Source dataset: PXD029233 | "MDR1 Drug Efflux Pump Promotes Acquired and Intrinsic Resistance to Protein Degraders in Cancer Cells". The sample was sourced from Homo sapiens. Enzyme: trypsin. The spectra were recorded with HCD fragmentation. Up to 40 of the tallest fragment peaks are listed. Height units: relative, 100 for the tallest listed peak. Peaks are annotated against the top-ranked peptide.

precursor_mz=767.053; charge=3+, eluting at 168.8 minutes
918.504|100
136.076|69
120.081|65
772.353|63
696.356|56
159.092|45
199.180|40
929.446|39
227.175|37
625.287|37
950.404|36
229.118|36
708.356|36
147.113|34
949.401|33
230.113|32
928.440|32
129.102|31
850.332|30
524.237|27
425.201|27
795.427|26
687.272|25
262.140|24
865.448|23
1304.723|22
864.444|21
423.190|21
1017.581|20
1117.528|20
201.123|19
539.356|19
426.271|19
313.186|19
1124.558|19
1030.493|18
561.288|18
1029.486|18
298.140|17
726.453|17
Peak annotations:
  136.076 immonium Y
  696.356 y_6
  199.180 a_2
  227.175 b_2
  147.113 y_1
  928.440 y_17-H2O(2+)
  129.102 y_1-H2O
  425.201 y_3
  795.427 y_7
  262.140 y_2
  539.356 b_5
  426.271 b_4
  313.186 internal-LAQ
  1030.493 y_9+i
  1029.486 y_9
Shortlist:
* LLAQLLGTSEEDSM(ox)VGTLYDK, 90%
Modifications: oxidation on M14 | Formula: C99H163N23O37S | Bond coverage: 9 of 20 | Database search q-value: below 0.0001 | Organism: Homo sapiens | Observed mass: 2298.137 Da | Order not shown by the fragments: A3-Q4, L6-D12, S13-M14, G16-L18